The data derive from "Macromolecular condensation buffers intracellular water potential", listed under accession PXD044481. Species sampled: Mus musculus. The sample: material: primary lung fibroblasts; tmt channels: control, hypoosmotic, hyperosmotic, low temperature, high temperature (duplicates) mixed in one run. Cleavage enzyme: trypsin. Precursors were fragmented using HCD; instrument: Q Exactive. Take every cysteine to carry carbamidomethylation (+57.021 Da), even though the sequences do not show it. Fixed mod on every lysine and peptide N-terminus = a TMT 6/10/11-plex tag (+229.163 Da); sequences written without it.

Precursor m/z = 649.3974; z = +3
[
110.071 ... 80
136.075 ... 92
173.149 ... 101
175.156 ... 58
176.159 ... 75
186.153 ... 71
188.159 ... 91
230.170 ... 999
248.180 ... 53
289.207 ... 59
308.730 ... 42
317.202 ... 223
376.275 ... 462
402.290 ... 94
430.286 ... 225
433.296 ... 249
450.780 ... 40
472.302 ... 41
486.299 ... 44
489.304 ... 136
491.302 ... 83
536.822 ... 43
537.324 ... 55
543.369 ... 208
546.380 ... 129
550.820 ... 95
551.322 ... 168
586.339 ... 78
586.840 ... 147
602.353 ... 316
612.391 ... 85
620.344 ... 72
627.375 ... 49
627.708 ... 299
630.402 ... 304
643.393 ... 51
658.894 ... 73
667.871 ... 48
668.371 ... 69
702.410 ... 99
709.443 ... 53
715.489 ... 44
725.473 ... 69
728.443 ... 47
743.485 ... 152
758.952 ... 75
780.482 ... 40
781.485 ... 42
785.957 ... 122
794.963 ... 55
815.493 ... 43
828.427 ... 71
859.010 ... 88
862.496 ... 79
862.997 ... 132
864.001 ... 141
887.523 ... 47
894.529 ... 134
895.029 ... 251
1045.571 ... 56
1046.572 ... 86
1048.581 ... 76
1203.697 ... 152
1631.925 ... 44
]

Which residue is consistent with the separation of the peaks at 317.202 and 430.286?
The spacing of 113.084 matches leucine or isoleucine (L/I), whose residue mass is 113.084.

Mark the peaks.
m/z 230.17: intact tag
m/z 289.21: a1
m/z 317.20: b1
m/z 376.28: y1
m/z 402.29: a2
m/z 430.29: b2
m/z 489.30: y4^2
m/z 491.30: y2
m/z 543.37: b3
m/z 602.35: y6^2
m/z 612.39: b4-H2O
m/z 620.34: y3
m/z 630.40: b4
m/z 643.39: precursor-H2O^3
m/z 658.89: y7^2
m/z 702.41: y8^2
m/z 715.49: a5
m/z 725.47: b5-H2O
m/z 728.44: b9^2
m/z 743.49: b5
m/z 758.95: y9^2
m/z 785.96: b10^2
m/z 815.49: y10^2
m/z 828.43: int PEKED
m/z 1203.70: y6

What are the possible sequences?
SLLSLPEKEDK (prob. 99%)

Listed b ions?
b1, b2, b3, b4, b5, b9 and b10.

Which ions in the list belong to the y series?
y1, y2, y3, y4, y6, y7, y8, y9 and y10.